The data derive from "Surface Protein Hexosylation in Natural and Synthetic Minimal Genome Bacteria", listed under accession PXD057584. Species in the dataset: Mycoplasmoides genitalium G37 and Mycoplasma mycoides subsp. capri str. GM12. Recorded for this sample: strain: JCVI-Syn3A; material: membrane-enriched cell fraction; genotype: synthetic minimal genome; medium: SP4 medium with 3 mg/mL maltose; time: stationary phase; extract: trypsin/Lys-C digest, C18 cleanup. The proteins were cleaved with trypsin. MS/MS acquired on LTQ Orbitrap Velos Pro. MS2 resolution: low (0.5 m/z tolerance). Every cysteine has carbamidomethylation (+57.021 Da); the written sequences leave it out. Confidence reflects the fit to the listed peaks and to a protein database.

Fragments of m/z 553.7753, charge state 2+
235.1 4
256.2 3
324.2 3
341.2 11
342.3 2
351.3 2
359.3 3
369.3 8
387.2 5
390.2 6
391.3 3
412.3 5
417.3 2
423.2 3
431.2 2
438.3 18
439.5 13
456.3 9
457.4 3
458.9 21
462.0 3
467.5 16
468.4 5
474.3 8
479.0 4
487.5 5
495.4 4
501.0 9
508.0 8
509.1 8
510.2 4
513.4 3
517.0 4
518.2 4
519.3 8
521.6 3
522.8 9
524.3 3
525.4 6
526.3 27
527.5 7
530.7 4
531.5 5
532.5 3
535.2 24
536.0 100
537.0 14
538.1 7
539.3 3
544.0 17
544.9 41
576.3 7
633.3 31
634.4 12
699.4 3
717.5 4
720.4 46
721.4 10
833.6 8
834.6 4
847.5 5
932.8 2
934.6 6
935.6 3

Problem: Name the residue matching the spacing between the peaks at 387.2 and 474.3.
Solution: The residue mass of serine (S) is 87.0, which matches the gap of 87.1.

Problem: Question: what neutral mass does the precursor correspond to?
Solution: Using (m/z − 1.00728) × 2, the mass is 1105.536 Da.

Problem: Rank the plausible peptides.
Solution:
1) ATTLSGGESQR [99%]

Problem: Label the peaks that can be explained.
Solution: b3-H2O 256.2 | a4 359.3 | b4-H2O 369.3 | b4 387.2 | y3 390.2 | y8++ 417.3 | b5-H2O 456.3 | b5-H2O M+1 457.4 | y9-H2O++ 458.9 | b5 474.3 | b6-H2O 513.4 | y4 519.3 | prec-H2O++ 544.9 | y5 576.3 | y6 633.3 | y6 M+1 634.4 | b8-H2O 699.4 | b8 717.5 | y7 720.4 | y7 M+1 721.4 | y8 833.6 | y8 M+1 834.6 | y9 934.6 | y9 M+1 935.6

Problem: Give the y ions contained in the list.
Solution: y3, y4, y5, y6, y7, y8 and y9.